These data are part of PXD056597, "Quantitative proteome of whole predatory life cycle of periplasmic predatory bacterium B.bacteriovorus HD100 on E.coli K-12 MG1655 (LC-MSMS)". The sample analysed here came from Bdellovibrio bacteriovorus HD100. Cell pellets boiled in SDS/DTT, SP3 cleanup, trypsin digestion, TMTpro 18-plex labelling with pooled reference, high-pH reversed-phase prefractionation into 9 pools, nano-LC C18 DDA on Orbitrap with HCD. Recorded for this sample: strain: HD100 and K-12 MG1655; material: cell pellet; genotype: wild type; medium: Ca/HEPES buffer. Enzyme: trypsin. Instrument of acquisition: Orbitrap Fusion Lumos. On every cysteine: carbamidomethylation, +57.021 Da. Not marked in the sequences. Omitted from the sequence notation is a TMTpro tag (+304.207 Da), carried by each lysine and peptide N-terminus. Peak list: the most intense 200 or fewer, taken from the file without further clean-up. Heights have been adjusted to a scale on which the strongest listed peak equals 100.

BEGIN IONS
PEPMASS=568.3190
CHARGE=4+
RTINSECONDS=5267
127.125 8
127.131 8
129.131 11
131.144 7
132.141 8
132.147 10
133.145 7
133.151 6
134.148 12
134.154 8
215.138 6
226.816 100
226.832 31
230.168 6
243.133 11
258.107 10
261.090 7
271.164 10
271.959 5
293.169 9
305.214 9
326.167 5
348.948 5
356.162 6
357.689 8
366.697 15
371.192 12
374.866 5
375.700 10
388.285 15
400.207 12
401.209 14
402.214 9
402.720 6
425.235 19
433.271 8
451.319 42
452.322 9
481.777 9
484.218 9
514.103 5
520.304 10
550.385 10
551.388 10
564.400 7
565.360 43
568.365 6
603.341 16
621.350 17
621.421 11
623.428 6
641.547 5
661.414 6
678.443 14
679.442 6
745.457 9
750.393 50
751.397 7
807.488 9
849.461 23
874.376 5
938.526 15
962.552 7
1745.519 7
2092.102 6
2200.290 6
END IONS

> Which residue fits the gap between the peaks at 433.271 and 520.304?
The residue mass of serine (S) is 87.032, which matches the gap of 87.033.

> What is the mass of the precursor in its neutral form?
The calculation (m/z − 1.00728) × 4 returns 2269.247 Da.

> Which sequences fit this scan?
GASTEVLEQIMELNK, 0.99

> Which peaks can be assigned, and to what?
y1 (451.319); y2 (565.360); y3 (678.443); y4 (807.488); y5 (938.526); b2 (433.271); b3 (520.304); b4 (621.350); b5 (750.393); b6 (849.461); b7 (962.552); y3-NH3 (661.414); b4-H2O (603.341); LEQ internal (371.192); whole tag (305.214); reporter (127.125); reporter (127.131); reporter (129.131); reporter (131.144); reporter (132.141); reporter (132.147); reporter (133.145); reporter (133.151); reporter (134.148); reporter (134.154); y1 isotope (452.322); y3 isotope (679.442); b5 isotope (751.397)

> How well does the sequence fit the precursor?
The deviation from the calculated m/z of 568.3194 is -0.7 ppm.

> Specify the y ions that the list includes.
y1, y2, y3, y4 and y5.

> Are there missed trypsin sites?
It has none.

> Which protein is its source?
Serine--tRNA ligase (serS, Q6MRK1), residues 29 to 43.